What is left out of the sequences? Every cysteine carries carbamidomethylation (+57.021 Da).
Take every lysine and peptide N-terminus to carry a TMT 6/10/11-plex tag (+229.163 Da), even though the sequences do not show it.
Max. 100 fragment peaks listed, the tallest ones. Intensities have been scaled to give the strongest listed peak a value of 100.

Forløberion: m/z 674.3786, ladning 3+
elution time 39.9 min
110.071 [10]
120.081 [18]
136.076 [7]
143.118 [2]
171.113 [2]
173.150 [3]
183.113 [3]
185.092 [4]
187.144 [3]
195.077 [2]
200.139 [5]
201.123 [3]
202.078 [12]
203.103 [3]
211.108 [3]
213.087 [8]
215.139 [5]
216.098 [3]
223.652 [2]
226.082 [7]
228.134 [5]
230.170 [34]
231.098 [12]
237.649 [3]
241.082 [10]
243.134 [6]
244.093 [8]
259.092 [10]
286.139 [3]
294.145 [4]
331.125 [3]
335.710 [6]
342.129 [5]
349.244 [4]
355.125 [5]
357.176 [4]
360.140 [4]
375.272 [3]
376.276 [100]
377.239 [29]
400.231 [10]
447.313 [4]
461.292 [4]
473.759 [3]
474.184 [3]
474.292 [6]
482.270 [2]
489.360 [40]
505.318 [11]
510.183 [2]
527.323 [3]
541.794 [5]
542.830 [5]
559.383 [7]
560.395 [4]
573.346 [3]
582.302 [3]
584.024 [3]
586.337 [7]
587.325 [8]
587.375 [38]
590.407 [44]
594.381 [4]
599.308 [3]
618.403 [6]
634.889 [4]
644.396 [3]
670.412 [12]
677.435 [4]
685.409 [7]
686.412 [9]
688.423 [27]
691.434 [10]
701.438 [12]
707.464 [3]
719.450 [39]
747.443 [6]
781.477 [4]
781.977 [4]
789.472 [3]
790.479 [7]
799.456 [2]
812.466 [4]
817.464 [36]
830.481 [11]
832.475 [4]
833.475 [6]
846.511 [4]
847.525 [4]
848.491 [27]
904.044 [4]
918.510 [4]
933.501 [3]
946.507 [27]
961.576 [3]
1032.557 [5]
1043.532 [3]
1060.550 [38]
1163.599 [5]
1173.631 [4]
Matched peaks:
mz,ion
376.276,y1 +K
489.360,y2 +I
590.407,y3 +T
719.450,y4 +E
848.491,y5 +E
961.576,y6 +L
377.239,b1 +F
474.292,b2 +P
587.375,b3 +I
688.423,b4 +T
817.464,b5 +E
946.507,b6 +E
1060.550,b7 +N
1173.631,b8 +L
701.438,y4-18
830.481,y5-18
670.412,b4-18
799.456,b5-18
1043.532,b7-17
349.244,a1
559.383,a3
789.472,a5
918.510,a6
1032.557,a7
187.144,internal IT-28
200.139,internal NL-28
203.103,internal TE-28
213.087,internal TE-18
215.139,internal IT
216.098,internal EN-28
226.082,internal EN-18
228.134,internal NL
231.098,internal TE
241.082,internal EE-18
243.134,internal LE
244.093,internal EN
259.092,internal EE
342.129,internal TEE-18
357.176,internal ENL
360.140,internal TEE
474.184,internal TEEN
120.081,immonium F
230.170,cleaved tag
Assignment: FPITEENLEETIK
ID confidence: 0.99
Error: +0.3 ppm
Explained intensity: 72%
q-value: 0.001
Measured neutral mass: 2020.114 Da

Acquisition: Sampled organism(s): Chryseobacterium sp. P567. Sample details: strain: WX1; material: cells; time: 24 h; medium: doxycycline degradation medium. Protease: trypsin. Acquired on Orbitrap Exploris 480 with HCD.